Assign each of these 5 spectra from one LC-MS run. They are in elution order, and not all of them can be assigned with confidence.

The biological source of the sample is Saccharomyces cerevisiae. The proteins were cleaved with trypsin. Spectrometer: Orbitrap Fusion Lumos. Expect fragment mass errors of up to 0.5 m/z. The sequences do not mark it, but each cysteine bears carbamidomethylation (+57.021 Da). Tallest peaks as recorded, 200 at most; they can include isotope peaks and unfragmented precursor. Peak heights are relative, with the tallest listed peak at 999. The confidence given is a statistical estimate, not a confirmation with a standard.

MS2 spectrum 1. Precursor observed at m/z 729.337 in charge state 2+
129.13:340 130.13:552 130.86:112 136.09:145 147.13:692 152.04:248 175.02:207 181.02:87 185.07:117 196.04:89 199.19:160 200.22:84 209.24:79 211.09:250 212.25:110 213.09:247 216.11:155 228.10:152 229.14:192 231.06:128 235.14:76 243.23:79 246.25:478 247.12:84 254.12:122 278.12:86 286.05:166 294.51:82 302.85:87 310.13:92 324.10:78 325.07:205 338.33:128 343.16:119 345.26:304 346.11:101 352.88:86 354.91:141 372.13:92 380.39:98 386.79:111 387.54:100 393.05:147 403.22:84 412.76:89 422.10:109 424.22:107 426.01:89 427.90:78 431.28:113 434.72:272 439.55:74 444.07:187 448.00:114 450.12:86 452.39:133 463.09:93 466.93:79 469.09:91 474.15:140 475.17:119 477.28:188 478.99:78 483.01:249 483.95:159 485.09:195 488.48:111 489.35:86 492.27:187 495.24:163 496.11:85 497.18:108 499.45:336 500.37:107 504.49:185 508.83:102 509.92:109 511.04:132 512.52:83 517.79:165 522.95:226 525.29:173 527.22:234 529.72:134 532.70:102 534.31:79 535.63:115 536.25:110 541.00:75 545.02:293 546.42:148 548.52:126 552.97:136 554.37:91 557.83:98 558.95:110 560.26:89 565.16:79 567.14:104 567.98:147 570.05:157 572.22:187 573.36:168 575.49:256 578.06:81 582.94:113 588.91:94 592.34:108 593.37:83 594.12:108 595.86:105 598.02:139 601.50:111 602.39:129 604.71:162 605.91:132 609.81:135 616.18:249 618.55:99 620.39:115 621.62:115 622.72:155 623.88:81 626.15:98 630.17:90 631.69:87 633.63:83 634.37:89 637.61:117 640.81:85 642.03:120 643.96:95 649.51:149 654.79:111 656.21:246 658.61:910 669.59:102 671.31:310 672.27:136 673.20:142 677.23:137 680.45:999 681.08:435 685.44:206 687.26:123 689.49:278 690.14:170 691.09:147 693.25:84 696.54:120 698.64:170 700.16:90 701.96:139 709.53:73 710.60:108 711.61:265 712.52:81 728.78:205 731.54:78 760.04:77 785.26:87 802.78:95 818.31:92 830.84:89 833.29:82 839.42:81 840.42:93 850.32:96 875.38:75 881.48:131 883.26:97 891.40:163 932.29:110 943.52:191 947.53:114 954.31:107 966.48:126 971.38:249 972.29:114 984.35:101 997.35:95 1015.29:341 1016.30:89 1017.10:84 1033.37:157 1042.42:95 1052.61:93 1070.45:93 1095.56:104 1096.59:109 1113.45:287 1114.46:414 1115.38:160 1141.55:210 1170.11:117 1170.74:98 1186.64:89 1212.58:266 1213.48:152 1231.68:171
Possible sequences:
1) ARDTT[Phospho]EETEVVK 70%
2) ARDT[Phospho]TEETEVVK 15%
3) ARDTTEET[Phospho]EVVK 10%
These differ only in where the modification sits.
Protein's organism: Saccharomyces cerevisiae
Assignments (top candidate):
m/z 129.13: y1-H2O
m/z 130.13: y1-NH3
m/z 147.13: y1
m/z 228.10: b2
m/z 246.25: y2
m/z 343.16: b3
m/z 345.26: y3
m/z 527.22: b5-H3PO4
m/z 680.45: p-H3PO4++
m/z 984.35: b8
m/z 1113.45: b9
m/z 1114.46: b10-H3PO4
m/z 1115.38: b10-H3PO4 iso1
m/z 1212.58: b10 or y10-H2O

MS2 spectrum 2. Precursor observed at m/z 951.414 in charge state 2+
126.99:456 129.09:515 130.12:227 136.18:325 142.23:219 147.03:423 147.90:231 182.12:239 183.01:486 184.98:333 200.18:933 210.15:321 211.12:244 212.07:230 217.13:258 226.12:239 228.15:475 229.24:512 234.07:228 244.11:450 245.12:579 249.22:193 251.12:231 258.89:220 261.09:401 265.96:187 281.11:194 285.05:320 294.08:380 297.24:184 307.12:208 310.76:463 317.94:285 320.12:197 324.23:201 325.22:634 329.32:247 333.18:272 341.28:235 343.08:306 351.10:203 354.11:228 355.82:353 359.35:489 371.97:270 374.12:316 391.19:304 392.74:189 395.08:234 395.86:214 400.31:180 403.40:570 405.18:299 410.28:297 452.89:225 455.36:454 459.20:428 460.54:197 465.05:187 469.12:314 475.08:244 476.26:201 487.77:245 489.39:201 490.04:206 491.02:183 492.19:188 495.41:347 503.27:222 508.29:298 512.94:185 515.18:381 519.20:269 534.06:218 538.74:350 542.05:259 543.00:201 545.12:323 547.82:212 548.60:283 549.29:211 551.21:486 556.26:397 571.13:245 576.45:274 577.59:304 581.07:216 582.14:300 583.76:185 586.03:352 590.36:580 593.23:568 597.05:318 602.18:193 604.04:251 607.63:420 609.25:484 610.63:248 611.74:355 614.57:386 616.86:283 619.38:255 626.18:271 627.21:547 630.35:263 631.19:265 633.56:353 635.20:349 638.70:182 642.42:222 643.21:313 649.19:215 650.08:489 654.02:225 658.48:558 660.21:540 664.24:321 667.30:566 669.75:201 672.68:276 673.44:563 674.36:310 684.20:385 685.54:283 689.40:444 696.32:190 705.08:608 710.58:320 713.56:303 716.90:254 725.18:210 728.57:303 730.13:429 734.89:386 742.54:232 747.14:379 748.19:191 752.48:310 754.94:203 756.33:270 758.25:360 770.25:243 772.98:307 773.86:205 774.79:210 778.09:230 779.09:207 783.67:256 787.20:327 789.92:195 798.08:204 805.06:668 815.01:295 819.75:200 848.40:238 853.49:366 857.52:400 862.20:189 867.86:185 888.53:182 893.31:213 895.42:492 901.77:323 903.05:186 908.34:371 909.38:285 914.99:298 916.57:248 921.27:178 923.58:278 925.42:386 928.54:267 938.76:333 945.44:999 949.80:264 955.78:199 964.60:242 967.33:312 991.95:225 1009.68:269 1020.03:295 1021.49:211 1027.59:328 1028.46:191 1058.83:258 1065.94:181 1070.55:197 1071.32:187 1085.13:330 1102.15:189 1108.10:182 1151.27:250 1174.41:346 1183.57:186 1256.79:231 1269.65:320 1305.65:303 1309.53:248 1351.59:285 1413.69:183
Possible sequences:
1) QVYSGPSGT[Phospho]PTSGNNNNK 65%
2) QVYSGPS[Phospho]GTPTSGNNNNK 20%
3) QVYS[Phospho]GPSGTPTSGNNNNK 10%
These differ only in where the modification sits.
Protein's organism: Saccharomyces cerevisiae
Assignments (top candidate):
m/z 129.09: y1-H2O
m/z 136.18: Y immonium
m/z 147.03: y1
m/z 200.18: a2
m/z 210.15: b2-H2O
m/z 228.15: b2
m/z 261.09: y2
m/z 391.19: b3
m/z 489.39: y4
m/z 660.21: y6
m/z 848.40: y8
m/z 945.44: y9
m/z 1183.57: y11
m/z 1269.65: y13-H3PO4
m/z 1413.69: y15-H3PO4 or b14

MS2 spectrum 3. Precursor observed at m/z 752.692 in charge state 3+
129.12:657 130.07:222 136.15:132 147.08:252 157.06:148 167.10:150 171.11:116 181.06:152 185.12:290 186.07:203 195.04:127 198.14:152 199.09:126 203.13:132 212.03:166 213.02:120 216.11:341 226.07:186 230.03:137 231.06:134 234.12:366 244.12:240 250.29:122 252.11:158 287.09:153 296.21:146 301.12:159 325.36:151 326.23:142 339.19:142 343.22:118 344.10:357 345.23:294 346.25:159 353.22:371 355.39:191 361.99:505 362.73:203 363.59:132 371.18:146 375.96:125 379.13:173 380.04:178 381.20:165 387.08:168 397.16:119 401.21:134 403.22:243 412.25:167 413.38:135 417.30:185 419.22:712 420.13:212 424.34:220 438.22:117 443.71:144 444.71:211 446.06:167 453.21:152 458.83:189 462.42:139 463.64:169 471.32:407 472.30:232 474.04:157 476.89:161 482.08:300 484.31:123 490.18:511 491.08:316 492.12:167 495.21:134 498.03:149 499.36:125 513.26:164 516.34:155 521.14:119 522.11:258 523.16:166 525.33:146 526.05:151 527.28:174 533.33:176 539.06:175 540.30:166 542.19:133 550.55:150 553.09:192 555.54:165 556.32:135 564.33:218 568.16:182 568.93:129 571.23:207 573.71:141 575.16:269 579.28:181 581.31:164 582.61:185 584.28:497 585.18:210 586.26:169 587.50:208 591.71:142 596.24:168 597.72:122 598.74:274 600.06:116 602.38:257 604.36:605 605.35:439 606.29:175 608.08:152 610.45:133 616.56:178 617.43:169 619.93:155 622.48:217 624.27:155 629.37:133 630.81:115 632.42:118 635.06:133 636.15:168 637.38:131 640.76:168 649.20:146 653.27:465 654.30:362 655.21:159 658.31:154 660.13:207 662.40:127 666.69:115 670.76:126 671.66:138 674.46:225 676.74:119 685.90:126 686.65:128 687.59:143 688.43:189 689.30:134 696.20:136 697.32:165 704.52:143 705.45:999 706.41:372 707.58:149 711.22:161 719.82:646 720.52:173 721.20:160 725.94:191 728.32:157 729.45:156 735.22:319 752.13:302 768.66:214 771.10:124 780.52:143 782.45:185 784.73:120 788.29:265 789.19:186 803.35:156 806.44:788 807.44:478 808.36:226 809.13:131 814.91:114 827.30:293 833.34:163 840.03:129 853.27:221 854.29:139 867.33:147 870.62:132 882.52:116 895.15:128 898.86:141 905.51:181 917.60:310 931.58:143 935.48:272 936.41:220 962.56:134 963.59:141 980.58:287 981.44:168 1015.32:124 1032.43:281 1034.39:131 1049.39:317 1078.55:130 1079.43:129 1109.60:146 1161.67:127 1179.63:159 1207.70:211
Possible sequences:
1) KTAGLLS[Phospho]PTEENETTNAGQSK 95%
Calculated mass: 2255.0319 Da | Bond coverage: 13 of 20 | Protein's organism: Saccharomyces cerevisiae
Assignments:
m/z 129.12: y1-H2O
m/z 147.08: y1
m/z 234.12: y2
m/z 301.12: b3
m/z 353.22: y7++
m/z 361.99: y3
m/z 419.22: y4
m/z 420.13: y4 iso1
m/z 471.32: b5
m/z 490.18: y5
m/z 525.33: y10++
m/z 584.28: b6
m/z 585.18: b6 iso1
m/z 604.36: y6 or b11++
m/z 705.45: y7
m/z 706.41: y7 iso1
m/z 719.82: p-H3PO4+++
m/z 725.94: b13++
m/z 806.44: y8
m/z 807.44: y8 iso1
m/z 935.48: y9
m/z 1049.39: y10
m/z 1078.55: b10

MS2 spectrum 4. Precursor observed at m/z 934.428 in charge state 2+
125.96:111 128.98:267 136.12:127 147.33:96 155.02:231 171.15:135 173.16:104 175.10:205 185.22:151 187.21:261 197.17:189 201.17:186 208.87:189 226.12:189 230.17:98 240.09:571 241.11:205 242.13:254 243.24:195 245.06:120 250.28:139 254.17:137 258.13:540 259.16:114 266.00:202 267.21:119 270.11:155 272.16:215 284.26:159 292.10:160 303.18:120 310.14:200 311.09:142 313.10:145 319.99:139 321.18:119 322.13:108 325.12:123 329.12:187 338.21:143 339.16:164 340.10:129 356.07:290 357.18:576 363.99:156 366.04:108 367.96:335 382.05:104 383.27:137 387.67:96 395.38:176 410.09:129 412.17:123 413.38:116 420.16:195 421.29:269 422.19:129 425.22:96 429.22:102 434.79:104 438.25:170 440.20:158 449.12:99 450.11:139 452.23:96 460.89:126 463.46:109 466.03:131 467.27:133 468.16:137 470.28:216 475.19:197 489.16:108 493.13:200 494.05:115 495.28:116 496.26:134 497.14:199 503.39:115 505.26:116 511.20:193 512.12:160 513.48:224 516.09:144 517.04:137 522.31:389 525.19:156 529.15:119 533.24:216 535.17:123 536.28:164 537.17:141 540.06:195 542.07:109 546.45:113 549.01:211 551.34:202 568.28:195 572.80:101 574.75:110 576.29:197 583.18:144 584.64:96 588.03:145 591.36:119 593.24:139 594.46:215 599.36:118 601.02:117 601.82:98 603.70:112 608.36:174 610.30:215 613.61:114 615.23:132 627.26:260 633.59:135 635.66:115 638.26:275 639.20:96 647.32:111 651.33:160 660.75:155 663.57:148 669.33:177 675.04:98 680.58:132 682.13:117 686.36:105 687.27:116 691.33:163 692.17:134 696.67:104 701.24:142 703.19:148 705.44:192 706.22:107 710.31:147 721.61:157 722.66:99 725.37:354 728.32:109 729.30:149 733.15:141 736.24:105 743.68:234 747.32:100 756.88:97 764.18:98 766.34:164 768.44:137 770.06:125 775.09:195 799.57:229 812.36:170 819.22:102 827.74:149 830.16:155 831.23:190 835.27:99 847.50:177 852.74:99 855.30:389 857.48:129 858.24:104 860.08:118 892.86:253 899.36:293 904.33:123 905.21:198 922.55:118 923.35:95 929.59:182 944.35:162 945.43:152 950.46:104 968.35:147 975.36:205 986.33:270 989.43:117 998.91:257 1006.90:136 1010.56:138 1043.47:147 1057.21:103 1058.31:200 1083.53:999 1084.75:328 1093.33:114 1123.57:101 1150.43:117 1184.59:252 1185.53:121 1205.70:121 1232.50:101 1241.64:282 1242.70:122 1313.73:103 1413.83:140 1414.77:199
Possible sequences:
1) SST[Phospho]VTAGTPSSSSSIQYK 55%
2) S[Phospho]STVTAGTPSSSSSIQYK 25%
3) SS[Phospho]TVTAGTPSSSSSIQYK 10%
4) SSTVT[Phospho]AGTPSSSSSIQYK 5%
These differ only in where the modification sits.
Protein's organism: Saccharomyces cerevisiae
Assignments (top candidate):
m/z 136.12: Y immonium
m/z 175.10: b2
m/z 258.13: b3-H3PO4
m/z 310.14: y2
m/z 356.07: b3
m/z 357.18: b4-H3PO4
m/z 438.25: y3
m/z 551.34: y4
m/z 627.26: b6
m/z 638.26: y5
m/z 639.20: y5 iso1
m/z 687.27: b8-H3PO4
m/z 725.37: y6
m/z 812.36: y7
m/z 899.36: y8
m/z 1083.53: y10
m/z 1184.59: y11
m/z 1185.53: y11 iso1
m/z 1241.64: y12
m/z 1242.70: y12 iso1

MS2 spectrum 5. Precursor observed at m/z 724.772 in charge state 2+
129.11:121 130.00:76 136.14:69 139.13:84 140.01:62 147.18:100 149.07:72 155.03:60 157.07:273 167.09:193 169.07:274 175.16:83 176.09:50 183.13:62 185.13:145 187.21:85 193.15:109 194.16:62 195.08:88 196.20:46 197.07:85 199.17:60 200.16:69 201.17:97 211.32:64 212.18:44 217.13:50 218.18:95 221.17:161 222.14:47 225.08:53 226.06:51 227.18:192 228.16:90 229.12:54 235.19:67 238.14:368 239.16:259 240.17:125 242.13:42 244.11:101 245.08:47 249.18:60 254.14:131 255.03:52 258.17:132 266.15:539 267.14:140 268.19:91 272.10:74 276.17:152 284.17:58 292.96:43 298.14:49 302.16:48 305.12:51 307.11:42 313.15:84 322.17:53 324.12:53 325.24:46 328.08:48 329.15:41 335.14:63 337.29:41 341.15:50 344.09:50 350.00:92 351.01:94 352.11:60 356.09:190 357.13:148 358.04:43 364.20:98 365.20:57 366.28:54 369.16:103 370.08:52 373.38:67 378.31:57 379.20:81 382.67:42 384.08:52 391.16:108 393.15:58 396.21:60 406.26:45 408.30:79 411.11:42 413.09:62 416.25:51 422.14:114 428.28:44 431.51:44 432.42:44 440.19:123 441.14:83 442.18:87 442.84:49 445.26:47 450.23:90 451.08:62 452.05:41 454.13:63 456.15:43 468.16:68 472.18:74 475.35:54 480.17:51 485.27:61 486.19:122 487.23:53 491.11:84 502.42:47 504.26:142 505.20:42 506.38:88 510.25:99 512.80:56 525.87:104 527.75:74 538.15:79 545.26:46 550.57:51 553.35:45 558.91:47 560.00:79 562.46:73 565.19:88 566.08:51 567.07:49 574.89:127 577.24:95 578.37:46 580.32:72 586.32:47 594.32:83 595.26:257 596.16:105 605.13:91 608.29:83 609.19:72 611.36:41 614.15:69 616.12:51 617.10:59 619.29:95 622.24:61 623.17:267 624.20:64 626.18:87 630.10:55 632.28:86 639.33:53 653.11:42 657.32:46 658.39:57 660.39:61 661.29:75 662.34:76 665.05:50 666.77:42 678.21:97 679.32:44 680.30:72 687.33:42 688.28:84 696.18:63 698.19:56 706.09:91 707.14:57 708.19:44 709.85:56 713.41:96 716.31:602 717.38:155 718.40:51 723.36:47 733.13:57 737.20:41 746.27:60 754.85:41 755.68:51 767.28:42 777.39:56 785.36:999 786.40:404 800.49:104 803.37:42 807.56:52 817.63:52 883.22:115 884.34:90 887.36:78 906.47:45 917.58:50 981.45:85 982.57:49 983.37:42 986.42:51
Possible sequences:
1) DSS[Phospho]PVPS[Phospho]DLDEK 85%
2) DS[Phospho]SPVPS[Phospho]DLDEK 10%
These differ only in where the modification sits.
Calculated mass: 1447.5157 Da | Bond coverage: 6 of 11 | Protein's organism: Saccharomyces cerevisiae
Assignments (top candidate):
m/z 129.11: y1-H2O
m/z 147.18: y1
m/z 175.16: a2
m/z 185.13: b2-H2O
m/z 258.17: y2-H2O
m/z 272.10: b3-H3PO4
m/z 276.17: y2
m/z 369.16: b4-H3PO4
m/z 391.16: y3
m/z 468.16: b5-H3PO4
m/z 504.26: y4
m/z 505.20: y4 iso1
m/z 565.19: b6-H3PO4
m/z 619.29: y5
m/z 688.28: y6-H3PO4
m/z 785.36: y7-H3PO4
m/z 883.22: y7
m/z 981.45: y9-H3PO4